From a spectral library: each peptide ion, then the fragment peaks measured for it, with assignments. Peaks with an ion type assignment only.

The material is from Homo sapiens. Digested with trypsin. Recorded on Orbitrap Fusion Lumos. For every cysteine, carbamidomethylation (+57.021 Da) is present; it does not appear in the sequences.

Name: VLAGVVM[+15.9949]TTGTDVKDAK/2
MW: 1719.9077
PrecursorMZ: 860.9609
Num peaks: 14
185.165 41 a2
200.140 38 y2-H2O
213.161 49 b2
218.151 51 y2
228.136 53 internal AGV
327.207 40 internal AGVV
333.179 44 y3
341.220 55 b4
412.293 34 a5
440.288 52 b5
934.490 66 y9
1035.528 40 y10
1182.570 61 y11
1281.640 100 y12
How sure: 0.99